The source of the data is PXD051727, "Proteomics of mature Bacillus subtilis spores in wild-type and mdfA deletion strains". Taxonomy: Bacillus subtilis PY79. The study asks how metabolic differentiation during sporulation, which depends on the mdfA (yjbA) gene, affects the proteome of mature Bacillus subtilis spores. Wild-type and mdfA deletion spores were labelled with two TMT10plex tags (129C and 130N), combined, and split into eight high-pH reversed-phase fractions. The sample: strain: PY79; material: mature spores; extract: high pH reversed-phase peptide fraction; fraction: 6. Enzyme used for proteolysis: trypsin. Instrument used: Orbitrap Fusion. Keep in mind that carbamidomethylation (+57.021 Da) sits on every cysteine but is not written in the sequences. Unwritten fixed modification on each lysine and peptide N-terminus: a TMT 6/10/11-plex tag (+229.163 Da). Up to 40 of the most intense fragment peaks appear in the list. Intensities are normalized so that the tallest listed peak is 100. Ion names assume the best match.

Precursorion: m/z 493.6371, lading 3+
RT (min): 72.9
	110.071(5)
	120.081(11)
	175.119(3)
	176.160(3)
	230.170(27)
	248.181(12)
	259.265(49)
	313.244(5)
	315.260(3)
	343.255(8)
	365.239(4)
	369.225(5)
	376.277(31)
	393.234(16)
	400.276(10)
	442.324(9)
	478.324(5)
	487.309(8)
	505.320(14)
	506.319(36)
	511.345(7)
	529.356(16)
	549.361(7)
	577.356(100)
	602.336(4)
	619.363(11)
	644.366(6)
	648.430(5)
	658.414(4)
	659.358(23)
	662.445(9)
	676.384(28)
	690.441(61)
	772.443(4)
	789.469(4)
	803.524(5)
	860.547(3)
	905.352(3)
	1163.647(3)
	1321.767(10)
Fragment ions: cleaved tag at 230.17 | a1 at 365.24 | y1 at 376.28 | b1 at 393.23 | a2 at 478.32 | y2-H2O at 487.31 | y2 at 505.32 | b2 at 506.32 | a3 at 549.36 | b3 at 577.36 | y3-NH3 at 602.34 | y3 at 619.36 | y4-NH3 at 659.36 | a4 at 662.45 | y4 at 676.38 | b4 at 690.44 | y5-NH3 at 772.44 | y5 at 789.47 | b5 at 803.52 | b6 at 860.55
Candidate peptides:
- YLALLGNEK (0.99)
PTMs: only the fixed ones | Elemental formula: C63[13C]8H117N13[15N]2O18 | Calculated monoisotopic mass: 1477.8910 Da | Intensity explained: 70% | Taxon: Bacillus subtilis | Observed mass: 1477.889 Da | Order taken from the database: none